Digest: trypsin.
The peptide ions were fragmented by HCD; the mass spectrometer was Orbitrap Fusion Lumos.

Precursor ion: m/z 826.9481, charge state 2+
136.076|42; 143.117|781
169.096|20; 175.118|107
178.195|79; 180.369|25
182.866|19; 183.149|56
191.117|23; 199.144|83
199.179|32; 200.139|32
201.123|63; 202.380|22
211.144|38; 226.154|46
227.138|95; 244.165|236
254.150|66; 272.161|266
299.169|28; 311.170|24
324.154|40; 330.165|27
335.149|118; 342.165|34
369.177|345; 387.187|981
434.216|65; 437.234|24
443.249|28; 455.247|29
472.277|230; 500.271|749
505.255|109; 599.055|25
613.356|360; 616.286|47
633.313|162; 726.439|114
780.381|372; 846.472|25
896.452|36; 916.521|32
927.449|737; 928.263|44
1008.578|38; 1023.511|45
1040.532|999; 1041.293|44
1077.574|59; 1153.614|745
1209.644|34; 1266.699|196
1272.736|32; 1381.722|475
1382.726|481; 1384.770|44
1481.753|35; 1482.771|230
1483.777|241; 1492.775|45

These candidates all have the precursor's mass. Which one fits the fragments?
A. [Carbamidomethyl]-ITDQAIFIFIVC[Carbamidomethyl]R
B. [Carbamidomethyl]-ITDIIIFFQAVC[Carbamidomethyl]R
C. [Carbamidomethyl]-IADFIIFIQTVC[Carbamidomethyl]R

B - [Carbamidomethyl]-ITDIIIFFQAVC[Carbamidomethyl]R.

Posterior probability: 85%
Peaks accounted for:
- a1, 143.12
- y1, 175.12
- a2, 244.17
- b2-H2O, 254.15
- b2, 272.16
- internal-QAV, 299.17
- internal-TDI, 330.17
- y2, 335.15
- b3-H2O, 369.18
- b3, 387.19
- y3, 434.22
- internal-TDII, 443.25
- a4, 472.28
- b4, 500.27
- y4, 505.26
- b5, 613.36
- y5-NH3, 616.29
- y5, 633.31
- b6, 726.44
- y6, 780.38
- y7, 927.45
- y8-NH3, 1023.51
- y8, 1040.53
- y9, 1153.61
- y10, 1266.70
- y11, 1381.72
- y11 iso1, 1382.73
- y12, 1482.77
- y12 iso1, 1483.78